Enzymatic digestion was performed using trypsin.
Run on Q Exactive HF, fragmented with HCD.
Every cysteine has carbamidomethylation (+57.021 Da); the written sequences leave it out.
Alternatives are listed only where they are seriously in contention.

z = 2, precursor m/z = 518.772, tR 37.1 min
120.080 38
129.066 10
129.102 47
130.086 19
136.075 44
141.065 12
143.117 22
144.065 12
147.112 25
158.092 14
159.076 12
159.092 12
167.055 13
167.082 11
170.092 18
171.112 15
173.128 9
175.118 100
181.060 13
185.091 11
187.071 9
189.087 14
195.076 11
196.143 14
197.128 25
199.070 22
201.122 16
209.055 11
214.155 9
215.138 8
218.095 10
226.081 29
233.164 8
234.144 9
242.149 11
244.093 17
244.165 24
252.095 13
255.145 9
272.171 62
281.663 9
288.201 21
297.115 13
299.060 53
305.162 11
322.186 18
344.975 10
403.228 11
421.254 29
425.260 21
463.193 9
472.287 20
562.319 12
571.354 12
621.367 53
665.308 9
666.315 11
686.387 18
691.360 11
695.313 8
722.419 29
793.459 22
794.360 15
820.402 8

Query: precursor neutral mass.
First m/z − 1.00728, then × 2: 1035.529 Da.

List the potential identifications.
ENATTVVFR
Posterior probability: 0.99

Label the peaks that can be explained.
120.080,immonium F
158.092,y(1)-NH3+
175.118,y(1)+
226.081,b(2)-H2O+
244.093,b(2)+
297.115,b(3)-H2O+
305.162,y(2)-NH3+
322.186,y(2)+
421.254,y(3)+
621.367,y(5)+
722.419,y(6)+
793.459,y(7)+

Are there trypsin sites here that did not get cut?
Missed sites: 0.

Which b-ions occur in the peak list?
b2.

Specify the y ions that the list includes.
y1, y2, y3, y5, y6 and y7.